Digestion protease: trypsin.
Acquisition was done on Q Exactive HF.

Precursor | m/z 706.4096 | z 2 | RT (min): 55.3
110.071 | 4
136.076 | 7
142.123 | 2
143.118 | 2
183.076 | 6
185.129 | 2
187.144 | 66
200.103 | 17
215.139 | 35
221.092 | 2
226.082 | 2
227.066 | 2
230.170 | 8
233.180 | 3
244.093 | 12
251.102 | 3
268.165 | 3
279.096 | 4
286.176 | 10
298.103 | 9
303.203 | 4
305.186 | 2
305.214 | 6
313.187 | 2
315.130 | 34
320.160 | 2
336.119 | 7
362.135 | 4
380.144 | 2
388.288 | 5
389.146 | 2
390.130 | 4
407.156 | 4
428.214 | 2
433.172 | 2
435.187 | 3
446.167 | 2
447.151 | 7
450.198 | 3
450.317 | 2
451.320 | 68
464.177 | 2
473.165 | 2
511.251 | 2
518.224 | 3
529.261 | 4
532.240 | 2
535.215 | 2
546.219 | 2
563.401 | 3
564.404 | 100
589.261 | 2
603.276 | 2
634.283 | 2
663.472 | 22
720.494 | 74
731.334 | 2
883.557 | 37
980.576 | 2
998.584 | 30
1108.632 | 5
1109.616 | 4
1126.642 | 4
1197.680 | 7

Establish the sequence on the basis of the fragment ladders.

Precursor m/z 706.4096 at 2+ works out to 1410.805 Da neutral mass.

From a start of water plus a proton (19.018), the y ions read from the C-terminal end:
y1 451.320: +432.302 = K(+304.21)
y2 564.404: +113.084 = L/I
y3 663.472: +99.068 = V
y4 720.494: +57.022 = G
y5 883.557: +163.063 = Y
y6 998.584: +115.027 = D
y7 1126.642: +128.058 = Q
y8 1197.680: +71.038 = A
Delta (MH+ - last y): 214.13 = a gap (could be L/I + T, in either order)

b series, read from the N-terminus, beginning at a proton (1.007):
b2 215.139: +214.132 = a gap (could be L/I + T, in either order)
b3 286.176: +71.037 = A
b5 529.261: +243.085 = a gap (could be D + Q, or E + N, or G + W, in either order)

Combined: {214.132}AQDYGVLK[TMTpro]. These steps give only the mass of each gap. Leu and Ile weigh the same, so both are written L.

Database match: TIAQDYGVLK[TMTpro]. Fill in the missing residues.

214.132 Da is TI, whose residues add up to 214.132.
Its calculated mass is 1410.804 Da, and the precursor gives 1410.805.

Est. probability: 99%
Annotated peaks: y2 (564.404) | y4 (720.494) | y1 (451.320) | a2 (187.144) | y5 (883.557) | b2 (215.139) | internal AQD (315.130) | y6 (998.584) | y3 (663.472) | internal AQ (200.103) | internal QD (244.093) | b3 (286.176) | y8 (1197.680) | internal DYG (336.119) | imm(Y) (136.076) | cleaved tag (305.214) | y7-18 (1108.632) | y7 (1126.642) | y7-17 (1109.616) | internal DY (279.096) | b5 (529.261) | internal QDY (407.156) | internal DYGV (435.187) | b3-18 (268.165) | internal DY-28 (251.102) | b5-18 (511.251) | internal YGV (320.160) | internal IAQD (428.214) | internal QDYG (464.177) | internal YG (221.092) | b7-18 (731.334) | y6-18 (980.576) | internal IAQ (313.187) | internal IA (185.129)